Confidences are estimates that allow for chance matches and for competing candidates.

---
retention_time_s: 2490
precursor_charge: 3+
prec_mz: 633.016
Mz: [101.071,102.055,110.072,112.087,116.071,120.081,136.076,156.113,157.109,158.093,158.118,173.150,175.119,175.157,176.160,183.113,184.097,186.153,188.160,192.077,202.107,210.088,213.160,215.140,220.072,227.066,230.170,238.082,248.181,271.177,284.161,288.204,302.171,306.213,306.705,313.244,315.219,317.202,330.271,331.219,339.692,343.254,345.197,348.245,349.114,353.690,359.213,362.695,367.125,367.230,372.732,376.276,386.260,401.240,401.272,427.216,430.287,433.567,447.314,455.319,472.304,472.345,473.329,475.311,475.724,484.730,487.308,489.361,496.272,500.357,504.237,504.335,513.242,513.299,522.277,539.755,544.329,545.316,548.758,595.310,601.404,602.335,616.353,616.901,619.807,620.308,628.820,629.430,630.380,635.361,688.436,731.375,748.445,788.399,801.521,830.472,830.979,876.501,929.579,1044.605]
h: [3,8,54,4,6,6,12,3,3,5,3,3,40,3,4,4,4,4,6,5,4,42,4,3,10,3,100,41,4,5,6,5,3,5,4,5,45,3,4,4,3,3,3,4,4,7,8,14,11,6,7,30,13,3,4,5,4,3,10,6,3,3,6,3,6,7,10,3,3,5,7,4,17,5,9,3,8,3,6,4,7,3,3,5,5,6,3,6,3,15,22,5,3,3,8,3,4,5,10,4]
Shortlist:
1) (tmt)-HEK(succ)EDGAISTIVLR, 0.90
Molecular formula: C79[13C]4H138N21[15N]O28; Monoisotopic mass: 1896.0155 Da; Intensity explained: 43%; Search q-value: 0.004; Precursor neutral mass: 1896.026 Da
Marked peaks: 230.17 tag ion | 110.07 imm. H | 175.12 y1 | 688.44 y6 | 513.24 b6++ | 362.70 b3++ | 929.58 y9 | 801.52 y7 | 102.06 imm. E | 353.69 b3-H2O++ | 504.24 b6-H2O++ | 601.40 y5 | 484.73 b5++ | 367.23 b1 | 548.76 b7++ | 284.16 internal IST-H2O | 475.72 b5-H2O++ | 158.09 y1-NH3 | 427.22 b4++ | 288.20 y2 | 271.18 y2-NH3 | 500.36 y4 | 1044.61 y10 | 112.09 imm. R-NH3 | 539.76 b7-H2O++ | 401.24 internal STIV | 496.27 b2 | 157.11 y1-H2O | 302.17 internal IST

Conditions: Organism of origin: Mus musculus. Recorded for this sample: strain: C57BL/6 background; material: tibialis anterior muscle; health: mixed: healthy and Duchenne muscular dystrophy models; time: 16 weeks of age; multiplexed genotypes: wild type, mdx, mdx52 (3 mice each); fraction: IEF fraction 38. The digesting enzyme was trypsin. Precursors were fragmented using HCD; instrument: Q Exactive.